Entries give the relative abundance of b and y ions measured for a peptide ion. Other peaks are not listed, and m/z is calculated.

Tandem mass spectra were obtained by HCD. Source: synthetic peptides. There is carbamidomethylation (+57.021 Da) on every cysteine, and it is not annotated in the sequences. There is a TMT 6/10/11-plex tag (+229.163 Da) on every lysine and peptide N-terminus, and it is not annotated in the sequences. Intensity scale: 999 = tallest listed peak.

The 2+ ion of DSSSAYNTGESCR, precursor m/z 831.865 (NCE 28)
175.119,320 y1; 335.150,110 y2; 345.197,999 b1; 422.182,929 y3;
432.229,310 b2; 519.261,340 b3; 606.293,180 b4; 608.246,150 y5;
677.330,460 b5; 709.293,170 y6; 840.394,350 b6; 954.437,250 b7;
986.400,170 y8; 1055.484,180 b8; 1057.437,130 y9; 1144.469,90 y10;
1231.501,130 y11; 1241.548,430 b10; 1328.580,90 b11

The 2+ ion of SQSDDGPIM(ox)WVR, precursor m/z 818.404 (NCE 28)
175.119,160 y1; 274.187,30 y2; 317.202,90 b1; 445.261,70 b2;
460.267,40 y3; 532.293,30 b3; 647.320,300 b4; 762.347,999 b5;
874.460,529 y7; 989.487,100 y8; 1029.505,80 b8; 1176.540,50 b9;
1191.546,20 y10; 1319.605,20 y11; 1461.688,20 b11

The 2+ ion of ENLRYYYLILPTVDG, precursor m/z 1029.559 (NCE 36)
191.066,60 y2; 290.135,70 y3; 359.213,60 b1; 391.182,40 y4;
488.235,260 y5; 601.319,50 y6; 616.319,350 b7++; 672.861,999 b8++;
729.403,899 b9++; 742.441,40 b4; 785.945,460 b10++; 834.472,40 b11++;
884.995,30 b12++; 1068.568,30 b6; 1231.631,120 b7; 1344.715,220 b8;
1457.799,250 b9; 1570.883,140 b10

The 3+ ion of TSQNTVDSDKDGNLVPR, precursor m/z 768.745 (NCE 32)
272.172,500 y2; 564.340,999 y8++; 655.389,749 y6; 665.370,999 y10++;
825.423,500 b11++; 975.494,500 b7

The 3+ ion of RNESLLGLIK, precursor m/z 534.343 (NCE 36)
193.639,20 b1++; 245.184,30 y2++; 250.661,60 b2++; 301.726,20 y3++;
315.182,230 b3++; 358.698,330 b4++; 376.276,889 y1; 386.271,10 b1;
415.240,450 b5++; 471.782,490 b6++; 489.360,859 y2; 500.293,669 b7++;
556.835,400 b8++; 602.444,200 y3; 613.377,130 b9++; 629.357,30 b3;
659.465,999 y4; 716.389,90 b4; 772.549,240 y5; 829.473,240 b5;
885.633,40 y6; 942.557,80 b6; 972.665,60 y7; 999.578,240 b7;
1101.708,20 y8; 1112.662,140 b8; 1225.747,30 b9